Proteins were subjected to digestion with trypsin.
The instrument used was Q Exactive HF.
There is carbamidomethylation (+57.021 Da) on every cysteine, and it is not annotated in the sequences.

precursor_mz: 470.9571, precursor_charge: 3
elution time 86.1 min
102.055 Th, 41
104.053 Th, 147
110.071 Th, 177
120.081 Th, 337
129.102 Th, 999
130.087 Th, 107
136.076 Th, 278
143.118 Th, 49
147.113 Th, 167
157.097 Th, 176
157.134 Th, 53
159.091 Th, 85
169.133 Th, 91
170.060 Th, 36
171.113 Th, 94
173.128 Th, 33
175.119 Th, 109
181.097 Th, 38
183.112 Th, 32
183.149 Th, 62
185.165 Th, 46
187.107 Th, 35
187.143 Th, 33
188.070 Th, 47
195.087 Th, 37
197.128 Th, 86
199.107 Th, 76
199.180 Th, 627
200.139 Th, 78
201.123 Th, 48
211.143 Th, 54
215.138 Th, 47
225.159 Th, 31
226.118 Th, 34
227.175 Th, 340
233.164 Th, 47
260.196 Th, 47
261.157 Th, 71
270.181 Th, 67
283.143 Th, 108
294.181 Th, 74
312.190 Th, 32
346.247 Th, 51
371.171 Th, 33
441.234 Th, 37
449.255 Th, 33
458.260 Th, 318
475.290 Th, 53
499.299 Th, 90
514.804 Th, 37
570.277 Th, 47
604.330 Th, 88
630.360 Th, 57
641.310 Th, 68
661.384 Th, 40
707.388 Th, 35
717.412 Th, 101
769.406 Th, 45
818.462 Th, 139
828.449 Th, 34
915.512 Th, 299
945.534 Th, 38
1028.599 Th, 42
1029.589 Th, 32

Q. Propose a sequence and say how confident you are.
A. GVLILPTLEEAKK (0.99)

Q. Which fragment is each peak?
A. {"imm(E)": 102.055, "a2": 129.102, "y1-NH3": 130.087, "y1": 147.113, "b2": 157.097, "b3": 270.181, "internal LPT-H2O": 294.181, "internal LPT": 312.190, "y3": 346.247, "internal PTLE": 441.234, "y8-H2O 2+": 449.255, "y8 2+": 458.260, "y4": 475.290, "y9 2+": 514.804, "internal PTLEE": 570.277, "y5": 604.330, "internal PTLEEA": 641.310, "y6": 717.412, "y7": 818.462, "y8": 915.512, "y9": 1028.599}